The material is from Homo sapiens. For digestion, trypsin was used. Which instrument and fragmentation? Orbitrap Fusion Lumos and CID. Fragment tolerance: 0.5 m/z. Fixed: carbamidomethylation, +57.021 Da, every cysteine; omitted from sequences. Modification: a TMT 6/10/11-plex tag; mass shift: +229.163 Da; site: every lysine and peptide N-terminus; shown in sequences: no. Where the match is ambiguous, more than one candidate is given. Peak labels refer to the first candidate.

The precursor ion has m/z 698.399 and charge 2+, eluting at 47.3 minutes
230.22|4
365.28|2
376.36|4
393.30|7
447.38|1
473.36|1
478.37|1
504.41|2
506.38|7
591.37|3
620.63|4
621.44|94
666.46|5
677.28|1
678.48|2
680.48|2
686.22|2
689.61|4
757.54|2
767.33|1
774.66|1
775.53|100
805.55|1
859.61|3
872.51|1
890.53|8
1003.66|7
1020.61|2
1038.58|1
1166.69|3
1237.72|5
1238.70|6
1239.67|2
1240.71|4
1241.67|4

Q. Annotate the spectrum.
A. 376.36 = y1, 504.41 = y2, 591.37 = y3, 775.53 = y5, 890.53 = y6, 393.30 = b1, 506.38 = b2, 621.44 = b3, 805.55 = b5, 1020.61 = b7, 757.54 = y5-H2O, 872.51 = y6-H2O, 365.28 = a1, 478.37 = a2, 689.61 = prec-H2O²⁺

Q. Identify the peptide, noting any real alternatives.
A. {"YLDPSSQK": 0.99}